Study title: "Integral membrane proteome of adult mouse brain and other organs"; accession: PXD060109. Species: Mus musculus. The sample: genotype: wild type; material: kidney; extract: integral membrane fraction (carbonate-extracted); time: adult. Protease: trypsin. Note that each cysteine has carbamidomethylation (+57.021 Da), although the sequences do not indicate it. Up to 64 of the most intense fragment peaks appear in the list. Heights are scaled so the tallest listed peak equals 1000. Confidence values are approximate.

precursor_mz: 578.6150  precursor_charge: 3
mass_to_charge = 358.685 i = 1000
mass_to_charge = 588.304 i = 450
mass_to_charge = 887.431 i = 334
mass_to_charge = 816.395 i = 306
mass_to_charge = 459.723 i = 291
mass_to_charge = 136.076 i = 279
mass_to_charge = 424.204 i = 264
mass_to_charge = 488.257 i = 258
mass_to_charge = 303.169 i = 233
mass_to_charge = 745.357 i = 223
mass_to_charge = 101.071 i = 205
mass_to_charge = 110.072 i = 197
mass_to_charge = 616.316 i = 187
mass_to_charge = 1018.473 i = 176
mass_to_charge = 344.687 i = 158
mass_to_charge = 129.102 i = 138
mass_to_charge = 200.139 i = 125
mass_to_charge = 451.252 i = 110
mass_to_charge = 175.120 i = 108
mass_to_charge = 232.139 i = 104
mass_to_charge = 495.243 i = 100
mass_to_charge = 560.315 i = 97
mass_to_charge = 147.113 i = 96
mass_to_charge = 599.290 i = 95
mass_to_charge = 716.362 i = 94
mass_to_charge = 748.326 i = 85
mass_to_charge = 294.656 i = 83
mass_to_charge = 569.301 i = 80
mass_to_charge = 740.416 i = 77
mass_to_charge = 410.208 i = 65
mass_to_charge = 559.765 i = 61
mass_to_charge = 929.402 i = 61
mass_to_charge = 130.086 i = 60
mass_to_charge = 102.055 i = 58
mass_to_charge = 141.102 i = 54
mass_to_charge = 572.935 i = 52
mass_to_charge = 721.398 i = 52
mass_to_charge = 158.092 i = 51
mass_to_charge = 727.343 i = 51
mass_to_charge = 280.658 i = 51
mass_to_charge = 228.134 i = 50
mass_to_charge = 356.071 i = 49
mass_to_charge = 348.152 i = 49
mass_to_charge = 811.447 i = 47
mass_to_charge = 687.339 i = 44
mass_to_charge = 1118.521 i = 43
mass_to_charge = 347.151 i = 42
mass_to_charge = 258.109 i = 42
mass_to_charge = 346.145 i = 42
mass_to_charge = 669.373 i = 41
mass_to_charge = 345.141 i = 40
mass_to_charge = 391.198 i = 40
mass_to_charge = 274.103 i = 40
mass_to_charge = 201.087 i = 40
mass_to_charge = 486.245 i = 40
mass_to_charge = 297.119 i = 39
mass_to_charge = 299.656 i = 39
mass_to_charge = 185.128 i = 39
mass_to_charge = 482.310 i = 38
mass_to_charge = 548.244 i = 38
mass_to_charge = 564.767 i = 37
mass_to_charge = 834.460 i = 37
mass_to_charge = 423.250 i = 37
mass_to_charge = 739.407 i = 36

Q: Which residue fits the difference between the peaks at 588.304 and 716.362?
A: Here the gap is 128.058, a match for glutamine (Q) with its residue mass of 128.059.

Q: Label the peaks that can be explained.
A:
ion	m/z
y1+	175.120
y2+	232.139
y5+	488.257
y6+	616.316
y7+	745.357
y8+	816.395
y9+	887.431
y10+	1018.473
b4+	588.304
b4++	294.656
b5+	716.362
b5++	358.685
b6++	424.204
b7++	459.723
b8++	495.243
b9+	1118.521
b9++	559.765
y1-NH3+	158.092
y6-NH3+	599.290
y7-H2O+	727.343
y11-H2O++	564.767
a3+	423.250
precursor-NH3+++	572.935
internal AE	201.087
internal EQ	258.109
immonium Q	101.071
immonium E	102.055
immonium H	110.072

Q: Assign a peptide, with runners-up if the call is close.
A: RFFHQMAAEQGQAGR
Probability: 99%

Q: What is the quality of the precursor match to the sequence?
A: Theoretical m/z = 578.6145, thus error = +0.9 ppm.

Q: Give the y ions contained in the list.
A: y1, y2, y5, y6, y7, y8, y9 and y10.

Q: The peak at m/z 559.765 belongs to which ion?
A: The ion observed at m/z 559.765 is b9++. It represents the first 9 residues (RFFHQMAAE), charge 2+.

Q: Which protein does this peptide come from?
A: Proline dehydrogenase 1, mitochondrial (Prodh, Q9WU79), residues 255 to 269.